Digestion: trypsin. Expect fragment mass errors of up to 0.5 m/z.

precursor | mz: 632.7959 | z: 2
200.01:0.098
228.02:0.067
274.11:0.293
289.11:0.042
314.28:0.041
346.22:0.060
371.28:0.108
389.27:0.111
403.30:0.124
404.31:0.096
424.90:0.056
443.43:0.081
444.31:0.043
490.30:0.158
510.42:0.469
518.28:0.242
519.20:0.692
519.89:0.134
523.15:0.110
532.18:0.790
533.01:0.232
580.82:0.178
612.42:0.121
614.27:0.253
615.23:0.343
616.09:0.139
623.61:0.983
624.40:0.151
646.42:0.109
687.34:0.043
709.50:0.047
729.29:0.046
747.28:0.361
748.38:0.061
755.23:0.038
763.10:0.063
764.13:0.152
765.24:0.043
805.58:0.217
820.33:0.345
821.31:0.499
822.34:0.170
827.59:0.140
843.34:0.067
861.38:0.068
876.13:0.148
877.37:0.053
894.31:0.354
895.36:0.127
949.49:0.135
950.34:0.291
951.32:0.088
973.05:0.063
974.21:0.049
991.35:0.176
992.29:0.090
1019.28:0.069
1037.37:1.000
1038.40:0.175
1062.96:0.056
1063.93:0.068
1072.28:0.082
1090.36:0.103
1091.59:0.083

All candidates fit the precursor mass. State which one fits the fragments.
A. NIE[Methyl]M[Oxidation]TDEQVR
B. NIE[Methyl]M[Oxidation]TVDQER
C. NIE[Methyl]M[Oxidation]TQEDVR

C, peptide NIE[Methyl]M[Oxidation]TQEDVR. Matched b and y ions per candidate: 11 for A, 9 for B and 13 for C.

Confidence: highly likely
Peak labels: 1037.37 y8; 623.61 prec-H2O++; 519.20 y8++; 747.28 y6; 894.31 y7; 274.11 y2; 518.28 y4 or b4; 991.35 b8; 1038.40 y8 isotope; 895.36 y7 isotope; 389.27 y3; 1090.36 b9; 200.01 a2; 992.29 b8 isotope; 1019.28 y8-H2O; 228.02 b2; 748.38 y6 isotope